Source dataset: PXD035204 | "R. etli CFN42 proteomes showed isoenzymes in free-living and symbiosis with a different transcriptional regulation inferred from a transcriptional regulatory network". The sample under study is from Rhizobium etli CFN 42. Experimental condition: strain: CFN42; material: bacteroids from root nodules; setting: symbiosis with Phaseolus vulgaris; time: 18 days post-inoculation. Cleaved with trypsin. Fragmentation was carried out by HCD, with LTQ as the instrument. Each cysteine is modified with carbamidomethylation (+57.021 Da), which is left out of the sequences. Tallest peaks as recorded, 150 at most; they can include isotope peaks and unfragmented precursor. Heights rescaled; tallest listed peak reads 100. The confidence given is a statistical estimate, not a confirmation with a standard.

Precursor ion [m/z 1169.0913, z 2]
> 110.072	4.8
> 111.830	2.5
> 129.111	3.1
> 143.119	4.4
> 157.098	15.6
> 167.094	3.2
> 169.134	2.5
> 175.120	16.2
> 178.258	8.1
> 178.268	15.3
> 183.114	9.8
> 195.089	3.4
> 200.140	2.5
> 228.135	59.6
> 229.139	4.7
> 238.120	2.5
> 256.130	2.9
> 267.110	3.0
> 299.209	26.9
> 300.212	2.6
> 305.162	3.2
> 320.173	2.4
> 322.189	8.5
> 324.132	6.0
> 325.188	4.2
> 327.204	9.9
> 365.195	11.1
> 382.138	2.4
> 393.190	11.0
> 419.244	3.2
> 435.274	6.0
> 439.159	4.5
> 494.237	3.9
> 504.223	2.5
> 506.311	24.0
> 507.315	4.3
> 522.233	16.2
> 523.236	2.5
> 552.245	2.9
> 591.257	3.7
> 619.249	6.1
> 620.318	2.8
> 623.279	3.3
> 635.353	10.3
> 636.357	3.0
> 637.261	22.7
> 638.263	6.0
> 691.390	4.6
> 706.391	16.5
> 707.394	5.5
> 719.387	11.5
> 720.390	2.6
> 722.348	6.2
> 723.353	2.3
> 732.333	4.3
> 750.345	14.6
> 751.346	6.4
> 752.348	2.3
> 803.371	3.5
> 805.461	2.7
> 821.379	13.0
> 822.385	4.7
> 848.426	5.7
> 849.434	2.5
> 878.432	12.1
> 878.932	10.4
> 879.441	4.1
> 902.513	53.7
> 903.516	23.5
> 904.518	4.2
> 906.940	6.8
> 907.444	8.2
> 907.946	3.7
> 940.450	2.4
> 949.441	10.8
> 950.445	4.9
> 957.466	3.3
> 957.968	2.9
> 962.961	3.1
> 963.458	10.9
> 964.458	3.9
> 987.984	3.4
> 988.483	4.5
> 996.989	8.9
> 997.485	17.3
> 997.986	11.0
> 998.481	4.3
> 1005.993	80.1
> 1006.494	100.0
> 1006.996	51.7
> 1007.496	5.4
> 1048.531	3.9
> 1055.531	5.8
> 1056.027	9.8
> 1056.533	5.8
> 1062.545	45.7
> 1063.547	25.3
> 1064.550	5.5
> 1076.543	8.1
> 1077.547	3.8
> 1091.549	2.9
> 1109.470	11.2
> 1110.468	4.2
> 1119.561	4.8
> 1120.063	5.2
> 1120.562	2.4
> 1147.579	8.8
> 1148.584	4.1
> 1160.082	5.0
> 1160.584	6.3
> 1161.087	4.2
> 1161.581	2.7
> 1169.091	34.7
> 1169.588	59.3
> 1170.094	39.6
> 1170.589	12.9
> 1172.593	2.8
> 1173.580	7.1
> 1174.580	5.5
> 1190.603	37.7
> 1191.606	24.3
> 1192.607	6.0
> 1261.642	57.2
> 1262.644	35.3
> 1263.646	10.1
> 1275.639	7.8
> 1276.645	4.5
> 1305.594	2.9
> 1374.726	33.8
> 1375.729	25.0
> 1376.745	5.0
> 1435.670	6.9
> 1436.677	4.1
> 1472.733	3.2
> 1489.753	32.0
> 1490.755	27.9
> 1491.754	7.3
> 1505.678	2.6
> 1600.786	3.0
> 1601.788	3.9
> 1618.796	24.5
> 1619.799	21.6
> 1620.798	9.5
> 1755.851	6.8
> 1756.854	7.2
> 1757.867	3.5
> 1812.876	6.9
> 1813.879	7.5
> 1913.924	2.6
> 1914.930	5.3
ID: VGAVPTGHEDLAQCPVAEALFR (confidence 99%)
Modified residues: only the fixed ones
Molecular formula: C102H161N29O32S
Source protein: Cytochrome P450 monooxygenase protein (RHE_PD00249, Q8KLD6)
Protein positions: 291-312
Taxon: Rhizobium etli
Measured neutral mass: 2336.168 Da
Order not fixed by the main ion series: none
Annotation: {"110.072": "imm H", "157.098": "b(2)", "167.094": "int. GH-CO", "175.120": "y(1)", "195.089": "int. GH", "200.140": "a(3)", "228.135": "b(3)", "229.139": "b(3) 13C", "238.120": "int. PTG-H2O", "256.130": "int. PTG", "267.110": "int. HE", "299.209": "a(4)", "300.212": "a(4) 13C", "305.162": "y(2)-NH3", "322.189": "y(2)", "324.132": "int. GHE", "325.188": "int. GAVP", "327.204": "b(4)", "382.138": "int. HED", "393.190": "int. PTGH", "435.274": "y(3)", "439.159": "int. GHED", "506.311": "y(4)", "507.315": "y(4) 13C", "522.233": "int. PTGHE", "523.236": "int. PTGHE 13C", "635.353": "y(5)", "636.357": "y(5) 13C", "637.261": "int. PTGHED", "638.263": "int. PTGHED 13C", "691.390": "a(8)", "706.391": "y(6)", "707.394": "y(6) 13C", "719.387": "b(8)", "720.390": "b(8) 13C", "805.461": "y(7)", "848.426": "b(9)", "849.434": "b(9) 13C", "878.432": "y(15)(2+)", "878.932": "y(15)(2+) 13C", "879.441": "y(15)(2+) 13C2", "902.513": "y(8)", "903.516": "y(8) 13C", "904.518": "y(8) 13C2", "906.940": "y(16)(2+)", "907.444": "y(16)(2+) 13C", "907.946": "y(16)(2+) 13C2", "957.466": "y(17)(2+)", "957.968": "y(17)(2+) 13C", "963.458": "b(10)", "964.458": "b(10) 13C", "996.989": "y(18)-H2O(2+)", "997.485": "y(18)-NH3(2+)", "997.986": "y(18)-NH3(2+) 13C", "998.481": "y(18)-NH3(2+) 13C2", "1005.993": "y(18)(2+)", "1006.494": "y(18)(2+) 13C", "1006.996": "y(18)(2+) 13C2", "1007.496": "y(18)(2+) 13C3", "1055.531": "y(19)(2+)", "1056.027": "y(19)(2+) 13C", "1056.533": "y(19)(2+) 13C2", "1062.545": "y(9)", "1063.547": "y(9) 13C", "1064.550": "y(9) 13C2", "1076.543": "b(11)", "1077.547": "b(11) 13C", "1119.561": "y(21)(2+)", "1120.063": "y(21)(2+) 13C", "1120.562": "y(21)(2+) 13C2", "1147.579": "b(12)", "1148.584": "b(12) 13C", "1160.082": "parent-H2O(2+)", "1160.584": "parent-H2O(2+) 13C", "1161.087": "parent-H2O(2+) 13C2", "1161.581": "parent-H2O(2+) 13C3", "1169.091": "parent(2+)", "1169.588": "parent(2+) 13C", "1170.094": "parent(2+) 13C2", "1170.589": "parent(2+) 13C3", "1172.593": "y(10)-H2O", "1173.580": "y(10)-NH3", "1174.580": "y(10)-NH3 13C", "1190.603": "y(10)", "1191.606": "y(10) 13C", "1192.607": "y(10) 13C2", "1261.642": "y(11)", "1262.644": "y(11) 13C", "1263.646": "y(11) 13C2", "1275.639": "b(13)", "1276.645": "b(13) 13C", "1374.726": "y(12)", "1375.729": "y(12) 13C", "1435.670": "b(14)", "1436.677": "b(14) 13C", "1472.733": "y(13)-NH3", "1489.753": "y(13)", "1490.755": "y(13) 13C", "1491.754": "y(13) 13C2", "1600.786": "y(14)-H2O", "1601.788": "y(14)-H2O 13C", "1618.796": "y(14)", "1619.799": "y(14) 13C", "1620.798": "y(14) 13C2", "1755.851": "y(15)", "1756.854": "y(15) 13C", "1757.867": "y(15) 13C2", "1812.876": "y(16)", "1813.879": "y(16) 13C", "1913.924": "y(17)", "1914.930": "y(17) 13C"}